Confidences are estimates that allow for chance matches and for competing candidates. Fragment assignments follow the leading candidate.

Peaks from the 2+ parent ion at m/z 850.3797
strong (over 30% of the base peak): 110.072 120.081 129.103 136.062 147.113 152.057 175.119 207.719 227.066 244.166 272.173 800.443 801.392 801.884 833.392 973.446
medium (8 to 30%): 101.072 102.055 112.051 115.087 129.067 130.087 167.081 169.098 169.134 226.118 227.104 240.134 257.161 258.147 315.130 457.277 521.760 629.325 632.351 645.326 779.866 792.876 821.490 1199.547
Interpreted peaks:
101.07 → immonium Q
102.06 → immonium E
120.08 → immonium F
129.10 → y1-H2O
130.09 → y1-NH3
147.11 → y1
257.16 → y2-H2O
258.15 → y2-NH3
629.33 → y5
801.39 → precursor-H3PO4 2+
833.39 → b9
973.45 → b11-H3PO4
1199.55 → b13-H3PO4
Best candidate: RSVFGGGGDAS(+79.97)PEQQK (prob. 90%)
Formula: C67H107N22O28P
Precursor mass error: +5.0 ppm
Cleavages seen: 3 of 15
Protein match: Phosducin (NCU00441, Q7RXR8)
Residues: 119-134
Taxon: Neurospora crassa
Neutral mass: 1698.745 Da
Order taken from the database: R1-D9, A10-S11, P12-Q15

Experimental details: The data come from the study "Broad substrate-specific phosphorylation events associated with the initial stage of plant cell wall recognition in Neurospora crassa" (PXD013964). Taxonomy: Neurospora crassa. Sample conditions: strain: FGSC 2489; genotype: wild type; medium: Vogel's salts, pre-grown on 2% sucrose; treatment: cellobiose; dose: 0.5%; time: 2 minute; extract: IMAC phosphopeptide enrichment. Digestion was done with trypsin. Measurements were performed with Q Exactive as the instrument.